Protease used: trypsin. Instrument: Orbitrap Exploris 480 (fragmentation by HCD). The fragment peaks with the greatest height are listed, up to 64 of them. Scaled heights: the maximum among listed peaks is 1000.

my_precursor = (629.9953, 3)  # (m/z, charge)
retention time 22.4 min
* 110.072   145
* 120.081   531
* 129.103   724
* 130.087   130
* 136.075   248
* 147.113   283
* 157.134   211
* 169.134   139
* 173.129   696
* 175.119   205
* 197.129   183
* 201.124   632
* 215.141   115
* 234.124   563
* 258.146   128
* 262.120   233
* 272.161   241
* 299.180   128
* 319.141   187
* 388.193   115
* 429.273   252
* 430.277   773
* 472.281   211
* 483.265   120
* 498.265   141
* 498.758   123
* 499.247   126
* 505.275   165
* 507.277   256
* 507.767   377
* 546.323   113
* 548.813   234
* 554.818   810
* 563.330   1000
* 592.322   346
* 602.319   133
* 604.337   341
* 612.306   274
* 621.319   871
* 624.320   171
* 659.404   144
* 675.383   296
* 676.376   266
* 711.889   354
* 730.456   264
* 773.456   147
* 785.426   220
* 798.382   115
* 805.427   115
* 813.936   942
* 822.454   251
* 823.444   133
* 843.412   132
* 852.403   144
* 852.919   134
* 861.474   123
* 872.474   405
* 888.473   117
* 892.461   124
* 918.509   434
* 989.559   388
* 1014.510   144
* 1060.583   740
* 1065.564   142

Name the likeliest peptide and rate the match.
* NFGFAGTKDKFAVTTQR, probability 99%

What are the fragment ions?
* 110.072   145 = ?
* 120.081   531 = immonium F
* 129.103   724 = ?
* 130.087   130 = ?
* 136.075   248 = ?
* 147.113   283 = ?
* 157.134   211 = ?
* 169.134   139 = ?
* 173.129   696 = ?
* 175.119   205 = y1
* 197.129   183 = ?
* 201.124   632 = ?
* 215.141   115 = ?
* 234.124   563 = a2
* 258.146   128 = ?
* 262.120   233 = b2
* 272.161   241 = AVT internal
* 299.180   128 = ?
* 319.141   187 = b3
* 388.193   115 = ?
* 429.273   252 = ?
* 430.277   773 = ?
* 472.281   211 = ?
* 483.265   120 = ?
* 498.265   141 = ?
* 498.758   123 = ?
* 499.247   126 = ?
* 505.275   165 = y4
* 507.277   256 = ?
* 507.767   377 = ?
* 546.323   113 = ?
* 548.813   234 = ?
* 554.818   810 = ?
* 563.330   1000 = ?
* 592.322   346 = ?
* 602.319   133 = ?
* 604.337   341 = y5
* 612.306   274 = ?
* 621.319   871 = ?
* 624.320   171 = precursor-NH3+++
* 659.404   144 = ?
* 675.383   296 = y6
* 676.376   266 = y12++
* 711.889   354 = y13++
* 730.456   264 = ?
* 773.456   147 = ?
* 785.426   220 = y14++
* 798.382   115 = ?
* 805.427   115 = y7-NH3
* 813.936   942 = y15++
* 822.454   251 = y7
* 823.444   133 = ?
* 843.412   132 = ?
* 852.403   144 = ?
* 852.919   134 = ?
* 861.474   123 = ?
* 872.474   405 = ?
* 888.473   117 = ?
* 892.461   124 = ?
* 918.509   434 = ?
* 989.559   388 = ?
* 1014.510   144 = ?
* 1060.583   740 = ?
* 1065.564   142 = y9

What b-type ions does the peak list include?
b2 and b3.